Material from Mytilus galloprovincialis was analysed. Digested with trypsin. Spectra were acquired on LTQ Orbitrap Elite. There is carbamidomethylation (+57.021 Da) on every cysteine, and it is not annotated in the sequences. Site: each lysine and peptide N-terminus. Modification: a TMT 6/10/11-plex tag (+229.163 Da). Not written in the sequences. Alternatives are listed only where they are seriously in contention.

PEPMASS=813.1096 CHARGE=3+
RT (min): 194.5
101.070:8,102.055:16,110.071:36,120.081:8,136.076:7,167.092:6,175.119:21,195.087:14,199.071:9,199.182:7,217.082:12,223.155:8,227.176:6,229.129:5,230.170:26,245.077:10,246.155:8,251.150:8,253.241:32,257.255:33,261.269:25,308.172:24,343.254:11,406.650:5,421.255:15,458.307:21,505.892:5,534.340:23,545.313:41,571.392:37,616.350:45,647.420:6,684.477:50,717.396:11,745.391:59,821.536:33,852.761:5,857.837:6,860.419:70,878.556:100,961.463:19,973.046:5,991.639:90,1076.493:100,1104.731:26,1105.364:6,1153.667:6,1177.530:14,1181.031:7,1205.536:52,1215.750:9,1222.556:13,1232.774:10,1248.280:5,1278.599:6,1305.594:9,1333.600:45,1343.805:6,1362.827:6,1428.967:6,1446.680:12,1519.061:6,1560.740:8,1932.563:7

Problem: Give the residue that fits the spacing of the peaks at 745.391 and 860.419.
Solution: The gap is 115.028, which matches aspartate (D), residue mass 115.027.

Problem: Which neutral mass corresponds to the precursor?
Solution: M = (m/z − 1.00728) × 3 = 2436.307 Da.

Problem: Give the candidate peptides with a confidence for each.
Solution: LSDAEDTDEQLLGHLLIVAR
How sure: 99%

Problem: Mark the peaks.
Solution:
175.119  y1
246.155  y2
458.307  y4
571.392  y5
684.477  y6
821.536  y7
878.556  y8
991.639  y9
1104.731  y10
1232.774  y11
343.254  b1
545.313  b3
616.350  b4
745.391  b5
860.419  b6
961.463  b7
1076.493  b8
1205.536  b9
1333.600  b10
1446.680  b11
229.129  y2-NH3
1215.750  y11-NH3
1343.805  y12-H2O
717.396  a5
1305.594  a10
167.092  GH-CO internal
195.087  GH internal
199.071  DT-H2O internal
199.182  LL-CO internal
217.082  DT internal
223.155  HL-CO internal
227.176  LL internal
245.077  ED internal
251.150  HL internal
308.172  LGH internal
421.255  LLGH internal
101.070  Imm-Q
102.055  Imm-E
110.071  Imm-H
230.170  tag ion

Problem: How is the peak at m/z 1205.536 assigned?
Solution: Assignment for m/z 1205.536: b9, i.e. the first 9 residues (LSDAEDTDE), charge 1+.